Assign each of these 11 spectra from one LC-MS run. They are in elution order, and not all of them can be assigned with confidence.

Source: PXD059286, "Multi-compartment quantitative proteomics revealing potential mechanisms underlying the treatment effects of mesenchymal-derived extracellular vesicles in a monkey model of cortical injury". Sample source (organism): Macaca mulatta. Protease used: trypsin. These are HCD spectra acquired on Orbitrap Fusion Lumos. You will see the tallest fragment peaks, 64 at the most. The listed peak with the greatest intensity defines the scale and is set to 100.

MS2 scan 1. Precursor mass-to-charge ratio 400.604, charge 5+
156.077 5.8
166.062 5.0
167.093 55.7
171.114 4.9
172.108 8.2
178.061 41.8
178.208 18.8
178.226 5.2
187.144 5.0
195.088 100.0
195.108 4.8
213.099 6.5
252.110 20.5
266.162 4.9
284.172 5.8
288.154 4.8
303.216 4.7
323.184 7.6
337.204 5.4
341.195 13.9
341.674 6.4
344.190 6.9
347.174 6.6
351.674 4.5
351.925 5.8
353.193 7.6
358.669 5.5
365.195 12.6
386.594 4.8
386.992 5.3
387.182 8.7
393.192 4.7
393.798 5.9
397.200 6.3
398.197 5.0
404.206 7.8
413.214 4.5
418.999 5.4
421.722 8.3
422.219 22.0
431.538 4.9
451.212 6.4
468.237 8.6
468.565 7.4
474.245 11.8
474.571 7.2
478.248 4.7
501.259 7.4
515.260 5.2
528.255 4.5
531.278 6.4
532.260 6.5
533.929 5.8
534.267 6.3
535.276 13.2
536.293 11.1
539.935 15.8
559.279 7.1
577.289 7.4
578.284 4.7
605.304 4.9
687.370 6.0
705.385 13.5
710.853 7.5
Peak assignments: a2 167.093 | internal GL 171.114 | b2 195.088 | b3 252.110 | y2-H2O 266.162 | y2 284.172 | y3-H2O 323.184 | y3 341.195 | y7^2+ 353.193 | b4 365.195 | precursor-NH3^5+ 397.200 | b5-H2O 404.206 | y8-NH3^2+ 413.214 | y8^2+ 421.722 | b5 422.219 | b13^3+ 451.212 | y13^3+ 474.245 | y4 478.248 | b10^2+ 515.260 | y5 535.276 | y11-NH3^2+ 605.304 | y7 705.385 | y13^2+ 710.853
Sequence: GHGLGR[Deamidated]GHQQQHGLGHGHK, probability 0.85 or GHGLGRGHQ[Deamidated]QQHGLGHGHK, probability 0.05 or GHGLGRGHQQ[Deamidated]QHGLGHGHK, probability 0.05
Localization is not certain.
Explained intensity: 53%; Cleavages seen: 13 of 18; Organism: Macaca mulatta; Precursor neutral mass: 1997.984 Da

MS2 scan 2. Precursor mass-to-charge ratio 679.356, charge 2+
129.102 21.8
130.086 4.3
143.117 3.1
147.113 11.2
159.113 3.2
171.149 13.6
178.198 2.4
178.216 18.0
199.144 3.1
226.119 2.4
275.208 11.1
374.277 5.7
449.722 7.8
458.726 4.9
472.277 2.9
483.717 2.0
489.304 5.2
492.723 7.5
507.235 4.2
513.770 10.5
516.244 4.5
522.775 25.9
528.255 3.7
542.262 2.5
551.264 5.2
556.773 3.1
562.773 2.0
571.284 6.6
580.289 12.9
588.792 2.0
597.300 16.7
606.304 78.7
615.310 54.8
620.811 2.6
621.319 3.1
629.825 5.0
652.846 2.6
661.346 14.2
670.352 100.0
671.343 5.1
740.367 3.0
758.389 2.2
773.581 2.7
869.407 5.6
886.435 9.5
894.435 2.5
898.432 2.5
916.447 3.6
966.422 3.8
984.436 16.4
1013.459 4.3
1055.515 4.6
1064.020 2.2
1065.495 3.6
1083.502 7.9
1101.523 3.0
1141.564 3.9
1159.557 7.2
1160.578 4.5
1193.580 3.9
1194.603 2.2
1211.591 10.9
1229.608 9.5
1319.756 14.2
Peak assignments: y1-H2O 129.102 | y1-NH3 130.086 | y1 147.113 | a2 171.149 | b2 199.144 | y2 275.208 | y3 374.277 | y7-H2O^2+ 449.722 | y7^2+ 458.726 | y4-NH3 472.277 | b8-H2O^2+ 483.717 | y4 489.304 | b8^2+ 492.723 | y8-H2O^2+ 513.770 | y8^2+ 522.775 | b9^2+ 542.262 | y9-H2O^2+ 571.284 | y9^2+ 580.289 | b10-H2O^2+ 597.300 | b10^2+ 606.304 | y10-H2O^2+ 620.811 | y10^2+ 629.825 | precursor-H2O^2+ 670.352 | b7 869.407 | y7-H2O 898.432 | y7 916.447 | b8-H2O 966.422 | b8 984.436 | a9 1055.515 | b9-H2O 1065.495 | b9 1083.502 | y9-H2O 1141.564 | b10-H2O 1193.580 | b10 1211.591
Sequence: VVDKFLEDVKK, carrying a calcium ion in place of two protons (+37.947 Da) at an undetermined site, probability 0.90
Precursor neutral mass: 1356.697 Da

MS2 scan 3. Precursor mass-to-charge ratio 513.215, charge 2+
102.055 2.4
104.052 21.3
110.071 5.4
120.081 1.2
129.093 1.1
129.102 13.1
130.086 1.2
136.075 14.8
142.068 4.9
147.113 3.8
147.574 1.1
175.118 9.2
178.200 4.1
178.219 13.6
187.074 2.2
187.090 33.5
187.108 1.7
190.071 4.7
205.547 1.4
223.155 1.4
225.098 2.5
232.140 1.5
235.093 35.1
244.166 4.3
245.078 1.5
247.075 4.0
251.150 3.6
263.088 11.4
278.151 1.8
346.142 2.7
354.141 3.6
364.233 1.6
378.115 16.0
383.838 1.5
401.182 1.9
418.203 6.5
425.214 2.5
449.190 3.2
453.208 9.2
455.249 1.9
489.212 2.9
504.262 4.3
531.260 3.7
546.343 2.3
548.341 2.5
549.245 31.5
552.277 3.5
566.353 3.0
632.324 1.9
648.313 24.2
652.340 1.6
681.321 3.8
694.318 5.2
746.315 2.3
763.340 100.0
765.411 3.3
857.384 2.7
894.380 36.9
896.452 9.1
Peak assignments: immonium M 104.052 | y1 175.118 | a2 235.093 | b2-H2O 245.078 | internal MD 247.075 | b2 263.088 | internal MDV 346.142 | b3 378.115 | y3-NH3 401.182 | y3 418.203 | y4 549.245 | y5 648.313 | y6-NH3 746.315 | y6 763.340 | y7 894.380
Sequence: MMDVMQDR, probability 0.99
Explained intensity: 60%; Cleavages seen: 6 of 7; Organism: Macaca mulatta; Precursor neutral mass: 1024.415 Da; Peptide ends: one end was not made by the enzyme

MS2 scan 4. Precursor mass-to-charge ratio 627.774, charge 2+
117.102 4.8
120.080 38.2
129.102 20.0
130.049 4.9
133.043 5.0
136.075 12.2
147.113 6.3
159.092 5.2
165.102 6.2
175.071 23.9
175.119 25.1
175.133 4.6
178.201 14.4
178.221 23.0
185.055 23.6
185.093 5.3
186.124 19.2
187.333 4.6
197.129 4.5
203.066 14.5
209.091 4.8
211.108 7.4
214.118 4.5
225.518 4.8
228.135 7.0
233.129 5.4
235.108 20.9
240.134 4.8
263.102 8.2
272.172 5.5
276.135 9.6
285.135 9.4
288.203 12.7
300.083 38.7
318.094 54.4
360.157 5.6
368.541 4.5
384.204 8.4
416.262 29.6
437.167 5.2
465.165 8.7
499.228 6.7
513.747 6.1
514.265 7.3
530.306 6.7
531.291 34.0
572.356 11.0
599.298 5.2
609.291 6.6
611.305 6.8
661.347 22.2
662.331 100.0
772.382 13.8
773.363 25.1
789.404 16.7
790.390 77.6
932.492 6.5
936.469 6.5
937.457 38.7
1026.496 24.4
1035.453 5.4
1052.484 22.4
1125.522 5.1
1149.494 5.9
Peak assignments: immonium F 120.080 | a2 175.071 | y1 175.119 | b2-H2O 185.055 | b2 203.066 | internal DF-CO 235.108 | internal DF 263.102 | internal FQ 276.135 | y2 288.203 | b3-H2O 300.083 | b3 318.094 | y3 416.262 | a4 437.167 | b4 465.165 | y4-NH3 514.265 | y4 531.291 | y5 662.331 | y6-NH3 773.363 | y6 790.390 | y7 937.457 | y8-NH3 1035.453 | y8 1052.484
Sequence: DSDFQMN[Deamidated]QLR, probability 0.98
Explained intensity: 63%; Cleavages seen: 8 of 9; Precursor neutral mass: 1253.533 Da

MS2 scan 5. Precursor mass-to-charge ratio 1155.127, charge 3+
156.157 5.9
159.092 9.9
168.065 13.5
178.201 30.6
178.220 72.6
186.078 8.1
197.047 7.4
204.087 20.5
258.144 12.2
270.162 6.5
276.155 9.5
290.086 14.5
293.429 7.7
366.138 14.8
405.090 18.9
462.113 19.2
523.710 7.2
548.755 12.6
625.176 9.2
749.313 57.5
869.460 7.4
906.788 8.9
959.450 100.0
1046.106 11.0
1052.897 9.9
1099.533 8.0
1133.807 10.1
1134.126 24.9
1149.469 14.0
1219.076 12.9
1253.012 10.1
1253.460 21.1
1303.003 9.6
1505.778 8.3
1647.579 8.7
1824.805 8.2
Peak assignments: immonium W 159.092 | y2-H2O 258.144 | y2 276.155 | b3 405.090 | b4 462.113 | y9^2+ 548.755 | b5 625.176 | y6 749.313 | y8 959.450
Sequence: C[Carbamidomethyl]N[Ammonia-loss]M[Oxidation]GYEYSERGDSVC[Carbamidomethyl]TESGWHPLPSC[Carbamidomethyl]EEK, probability 0.40
Precursor neutral mass: 3462.359 Da

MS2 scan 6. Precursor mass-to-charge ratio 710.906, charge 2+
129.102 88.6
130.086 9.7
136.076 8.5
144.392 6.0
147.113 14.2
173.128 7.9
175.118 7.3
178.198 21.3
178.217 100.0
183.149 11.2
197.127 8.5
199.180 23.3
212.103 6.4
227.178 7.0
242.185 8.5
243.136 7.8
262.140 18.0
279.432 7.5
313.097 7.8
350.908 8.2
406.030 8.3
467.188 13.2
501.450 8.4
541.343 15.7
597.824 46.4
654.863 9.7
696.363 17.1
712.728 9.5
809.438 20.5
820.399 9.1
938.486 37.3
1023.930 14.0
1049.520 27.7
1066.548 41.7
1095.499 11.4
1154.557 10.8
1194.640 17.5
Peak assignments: y1-H2O 129.102 | y1-NH3 130.086 | y1 147.113 | a2 199.180 | b2 227.178 | internal LK 242.185 | internal EL 243.136 | y2 262.140 | y10^2+ 597.824 | y6 696.363 | y7 809.438 | y8 938.486 | y9-NH3 1049.520 | y9 1066.548 | y10 1194.640
Sequence: LLKQELSSFIDK, probability 0.99
Explained intensity: 55%; Cleavages seen: 7 of 11; Organism: Macaca mulatta; Precursor neutral mass: 1419.797 Da; Peptide ends: one end was not made by the enzyme

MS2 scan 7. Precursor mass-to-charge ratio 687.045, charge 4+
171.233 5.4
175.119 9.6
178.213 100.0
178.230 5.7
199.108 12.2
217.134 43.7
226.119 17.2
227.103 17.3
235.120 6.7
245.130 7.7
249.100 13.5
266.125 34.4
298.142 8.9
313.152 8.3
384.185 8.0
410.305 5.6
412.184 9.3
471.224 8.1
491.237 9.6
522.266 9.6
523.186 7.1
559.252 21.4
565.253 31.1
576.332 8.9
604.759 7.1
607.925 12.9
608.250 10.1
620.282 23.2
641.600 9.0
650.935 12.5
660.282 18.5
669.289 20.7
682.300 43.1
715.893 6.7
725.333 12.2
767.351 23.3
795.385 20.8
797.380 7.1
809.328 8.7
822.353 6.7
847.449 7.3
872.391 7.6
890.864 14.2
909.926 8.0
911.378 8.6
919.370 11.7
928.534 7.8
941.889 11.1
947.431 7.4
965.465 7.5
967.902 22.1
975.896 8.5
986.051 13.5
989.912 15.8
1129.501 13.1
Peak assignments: y1 175.119 | b2-NH3 249.100 | b2 266.125 | internal PTN 313.152 | b4 491.237 | y4 522.266 | b5 620.282 | y5 682.300 | b6 767.351 | y6 795.385 | y13^2+ 809.328 | y14^2+ 890.864 | b15^2+ 911.378 | b8-H2O 947.431 | b8 965.465 | b16^2+ 975.896 | y16^2+ 989.912
Sequence: HQPQEFPTYVEPTNDEIC[Carbamidomethyl]EAFR and a calcium ion in place of two protons (+37.947 Da), position not fixed by the fragments, probability 0.90
Precursor neutral mass: 2744.151 Da

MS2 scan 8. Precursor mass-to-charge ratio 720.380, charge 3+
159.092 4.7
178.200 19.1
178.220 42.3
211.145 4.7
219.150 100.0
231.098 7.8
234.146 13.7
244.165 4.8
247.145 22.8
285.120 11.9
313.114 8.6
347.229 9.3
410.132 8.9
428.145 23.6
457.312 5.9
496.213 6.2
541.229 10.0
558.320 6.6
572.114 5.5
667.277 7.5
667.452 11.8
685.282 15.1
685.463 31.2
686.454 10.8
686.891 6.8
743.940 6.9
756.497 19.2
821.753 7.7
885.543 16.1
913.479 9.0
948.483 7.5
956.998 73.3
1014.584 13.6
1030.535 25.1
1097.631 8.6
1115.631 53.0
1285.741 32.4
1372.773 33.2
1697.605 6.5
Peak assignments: internal PL 211.145 | a2 219.150 | internal TE 231.098 | y2 234.146 | b2 247.145 | internal SN[Ammonia-loss]GA 313.114 | y3 347.229 | y4-H2O 457.312 | y10^2+ 558.320 | y6-H2O 667.452 | y6 685.463 | y13^2+ 686.891 | y7 756.497 | y8 885.543 | y18^2+ 913.479 | y19-NH3^2+ 948.483 | y19^2+ 956.998 | y9 1014.584 | y20^2+ 1030.535 | y10-H2O 1097.631 | y10 1115.631 | y12 1285.741 | y13 1372.773
Sequence: VFSN[Ammonia-loss]GADLSGITEEAPLKLSK, probability 0.70
Precursor neutral mass: 2158.118 Da

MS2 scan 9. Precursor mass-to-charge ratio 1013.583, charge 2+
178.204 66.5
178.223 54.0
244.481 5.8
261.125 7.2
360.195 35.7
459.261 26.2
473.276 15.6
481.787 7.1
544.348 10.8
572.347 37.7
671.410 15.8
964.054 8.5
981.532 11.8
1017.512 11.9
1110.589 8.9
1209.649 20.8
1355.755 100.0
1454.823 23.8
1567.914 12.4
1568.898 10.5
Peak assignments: internal PY 261.125 | b3 360.195 | b4 459.261 | internal PYVI 473.276 | a5 544.348 | b5 572.347 | b6 671.410 | y17^2+ 964.054 | y9 1017.512 | y12 1355.755 | y13 1454.823 | y14 1567.914
Sequence: VPYVIVPLKTGQQEVEVK, probability 0.90
Explained intensity: 62%; Cleavages seen: 6 of 17; Precursor neutral mass: 2025.151 Da; Peptide ends: one end was not made by the enzyme

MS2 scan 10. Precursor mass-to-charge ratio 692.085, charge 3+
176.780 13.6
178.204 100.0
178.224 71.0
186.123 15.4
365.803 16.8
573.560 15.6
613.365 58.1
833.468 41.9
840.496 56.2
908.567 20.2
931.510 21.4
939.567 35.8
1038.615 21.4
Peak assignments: y5 613.365 | y7 840.496 | b9 908.567 | y8 939.567 | y9 1038.615
Sequence: VGKVQPSVLQVVNLPIVER, probability 0.90
Explained intensity: 39%; Cleavages seen: 5 of 18; Precursor neutral mass: 2073.233 Da; Peptide ends: one end was not made by the enzyme

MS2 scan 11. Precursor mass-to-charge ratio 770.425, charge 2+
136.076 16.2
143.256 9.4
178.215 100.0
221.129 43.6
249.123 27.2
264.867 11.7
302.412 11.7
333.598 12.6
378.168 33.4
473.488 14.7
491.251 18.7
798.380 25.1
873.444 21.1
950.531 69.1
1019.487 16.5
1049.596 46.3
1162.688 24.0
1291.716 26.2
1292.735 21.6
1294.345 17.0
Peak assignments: immonium Y 136.076 | a2 221.129 | b2 249.123 | b3 378.168 | b4 491.251 | y7 950.531 | y8 1049.596 | y9 1162.688 | y10 1291.716
Sequence: TFELVYEELLKR, probability 0.90
Explained intensity: 54%; Cleavages seen: 4 of 11; Precursor neutral mass: 1538.835 Da; Peptide ends: one end was not made by the enzyme